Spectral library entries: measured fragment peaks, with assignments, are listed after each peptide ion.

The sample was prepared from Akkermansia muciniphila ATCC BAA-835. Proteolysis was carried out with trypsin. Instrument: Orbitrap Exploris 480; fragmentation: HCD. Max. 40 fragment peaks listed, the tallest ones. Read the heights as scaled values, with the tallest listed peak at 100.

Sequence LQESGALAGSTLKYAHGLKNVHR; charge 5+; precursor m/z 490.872
> 104.053 25
> 110.071 7 = immonium H
> 129.102 16
> 131.118 9
> 157.133 8
> 175.119 10 = y(1)
> 242.150 14 = b(2)
> 246.090 20
> 299.134 7
> 327.128 8
> 333.123 7
> 412.251 12 = y(7)^2
> 438.748 8
> 456.172 10
> 458.233 8
> 473.225 6
> 480.778 8 = y(8)^2
> 512.964 10 = y(13)^3
> 525.290 12 = y(4)
> 541.974 17 = y(14)^3
> 554.976 7
> 555.313 11
> 560.981 65 = y(15)^3
> 578.656 12
> 578.989 16
> 584.660 100 = y(16)^3
> 586.283 22 = b(6)
> 597.829 17 = y(10)^2
> 622.355 25 = y(17)^3
> 648.371 33
> 653.381 11 = y(5)
> 661.876 25 = y(11)^2
> 718.416 13 = y(12)^2
> 735.404 34
> 768.938 7 = y(13)^2
> 823.488 9 = y(7)
> 832.425 7
> 840.971 13 = y(15)^2
> 849.445 21
> 876.490 9 = y(16)^2
ID confidence: 0.99

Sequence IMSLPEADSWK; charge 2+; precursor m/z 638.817
> 104.053 4 = immonium M
> 110.071 10
> 120.081 3
> 129.102 10 = y(1)-18
> 136.076 3
> 169.133 32
> 173.128 4
> 175.119 4
> 217.137 50 = a(2)
> 219.080 3 = internal MS
> 227.102 4 = internal PE
> 235.119 3
> 245.132 23 = b(2)
> 298.138 3 = internal PEA
> 314.153 27 = b(3)-18
> 332.164 22 = b(3)
> 399.241 5
> 413.166 10 = internal PEAD
> 416.695 15 = y(7)^2
> 417.191 3
> 420.224 10 = y(3)
> 427.236 4 = b(4)-18
> 500.194 4
> 535.250 5 = y(4)
> 606.287 11 = y(5)
> 611.325 6
> 630.818 4
> 631.319 6
> 658.276 4
> 668.262 4
> 680.349 4
> 680.851 4
> 686.275 4 = internal PEADSW
> 735.331 5 = y(6)
> 749.383 4
> 814.369 5 = y(7)-18
> 832.383 100 = y(7)
> 945.466 9 = y(8)
> 1032.500 54 = y(9)
> 1163.541 12 = y(10)
ID confidence: 0.99

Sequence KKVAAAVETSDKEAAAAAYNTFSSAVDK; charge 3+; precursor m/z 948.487
> 129.102 80 = b(2)^2
> 147.113 15 = y(1)
> 257.197 36 = b(2)
> 262.140 33 = y(2)
> 356.266 32 = b(3)
> 361.208 17 = y(3)
> 427.303 23 = b(4)
> 498.340 31 = b(5)
> 519.278 19 = y(5)
> 569.377 32 = b(6)
> 606.310 34 = y(6)
> 614.849 17 = b(12)^2
> 668.445 40 = b(7)
> 679.369 36 = b(13)^2
> 714.888 58 = b(14)^2
> 750.407 83 = b(15)^2
> 753.377 26 = y(7)
> 771.927 16
> 785.925 100 = b(16)^2
> 797.490 22 = b(8)
> 821.444 97 = b(17)^2
> 854.425 31 = y(8)
> 856.964 88 = b(18)^2
> 876.802 18
> 938.496 36 = b(19)^2
> 942.817 42 = p-17^3
> 968.467 62 = y(9)
> 1046.532 14
> 1100.594 26 = b(11)
> 1131.531 87 = y(10)
> 1173.564 23 = y(23)^2
> 1202.569 90 = y(11)
> 1209.077 20 = y(24)^2
> 1244.602 34 = y(25)^2
> 1273.607 74 = y(12)
> 1294.135 42 = y(26)^2
> 1344.643 51 = y(13)
> 1358.686 19
> 1415.684 29 = y(14)
> 1486.719 18 = y(15)
ID confidence: 0.99

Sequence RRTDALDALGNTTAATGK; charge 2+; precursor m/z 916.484
> 100.889 3
> 101.824 13
> 101.834 50
> 101.881 6
> 101.891 22
> 129.102 5 = y(1)-18
> 175.119 3
> 305.184 4 = y(3)
> 376.217 4 = y(4)
> 447.256 4 = y(5)
> 512.257 3 = b(4)-17
> 529.284 22 = b(4)
> 548.301 3 = y(6)
> 649.344 3 = y(7)
> 712.335 3
> 728.883 5 = b(14)^2
> 730.427 3
> 764.401 9 = b(15)^2
> 784.400 3
> 805.913 2 = b(16)-18^2
> 810.425 6 = b(7)-18
> 811.405 8 = b(7)-17
> 814.919 8 = b(16)^2
> 820.410 4 = y(9)
> 828.432 47 = b(7)
> 830.423 3
> 843.438 9 = b(17)^2
> 843.929 8
> 852.436 100
> 885.472 4
> 885.952 5
> 894.473 23
> 898.471 10
> 899.457 14 = b(8)
> 907.481 47 = p-18^2
> 907.974 86 = p-17^2
> 933.492 3 = y(10)
> 1004.537 48 = y(11)
> 1142.564 3
> 1303.680 18 = y(14)
ID confidence: 0.99